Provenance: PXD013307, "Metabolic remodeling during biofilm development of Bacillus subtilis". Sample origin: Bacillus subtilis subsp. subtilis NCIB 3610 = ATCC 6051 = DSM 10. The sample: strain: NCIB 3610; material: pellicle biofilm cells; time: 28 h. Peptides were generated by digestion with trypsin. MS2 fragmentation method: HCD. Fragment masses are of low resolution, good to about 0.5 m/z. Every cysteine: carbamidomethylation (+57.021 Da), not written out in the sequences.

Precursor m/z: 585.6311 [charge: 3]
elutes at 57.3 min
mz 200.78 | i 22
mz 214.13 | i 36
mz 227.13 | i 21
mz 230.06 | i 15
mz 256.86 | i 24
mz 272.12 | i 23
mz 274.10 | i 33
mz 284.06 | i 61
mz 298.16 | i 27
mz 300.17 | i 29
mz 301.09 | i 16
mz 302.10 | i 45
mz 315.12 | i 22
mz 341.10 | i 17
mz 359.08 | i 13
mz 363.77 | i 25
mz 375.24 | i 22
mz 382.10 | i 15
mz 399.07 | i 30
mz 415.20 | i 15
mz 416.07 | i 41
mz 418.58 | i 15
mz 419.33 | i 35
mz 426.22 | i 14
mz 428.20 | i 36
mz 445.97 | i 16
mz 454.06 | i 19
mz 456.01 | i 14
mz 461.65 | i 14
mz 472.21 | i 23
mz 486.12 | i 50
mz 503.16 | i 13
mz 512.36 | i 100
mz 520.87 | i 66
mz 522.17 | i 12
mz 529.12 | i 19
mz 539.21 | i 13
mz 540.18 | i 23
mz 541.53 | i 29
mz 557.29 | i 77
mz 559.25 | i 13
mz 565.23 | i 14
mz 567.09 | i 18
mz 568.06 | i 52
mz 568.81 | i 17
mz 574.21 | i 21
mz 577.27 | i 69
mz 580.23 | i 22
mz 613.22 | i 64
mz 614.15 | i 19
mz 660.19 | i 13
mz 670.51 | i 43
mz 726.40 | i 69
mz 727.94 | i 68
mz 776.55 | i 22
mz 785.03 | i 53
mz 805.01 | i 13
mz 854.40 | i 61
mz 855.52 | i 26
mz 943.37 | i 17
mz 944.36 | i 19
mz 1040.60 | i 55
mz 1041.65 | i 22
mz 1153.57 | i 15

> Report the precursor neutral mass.
From (m/z − 1.00728) × 3 we get 1753.871 Da.

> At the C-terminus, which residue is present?
R = arginine.

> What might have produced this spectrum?
WNDWLWQLTHTVR (99%)

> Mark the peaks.
y4 512.36, y9++ 577.27, y6 726.40, y11++ 727.94, y8++ 520.87, y5 613.22, b2-NH3 284.06, y7 854.40, y8 1040.60, y12++ 785.03, y10++ 670.51, b3 416.07, y7++ 428.20, y2 274.10, b3-NH3 399.07, y7 isotope 855.52, y6++ 363.77, y8 isotope 1041.65, y3 375.24, a4 574.21, y5 isotope 614.15, y9 1153.57

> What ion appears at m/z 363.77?
The peak at m/z 363.77 belongs to y6++, i.e. the last 6 residues (LTHTVR), charge 2+.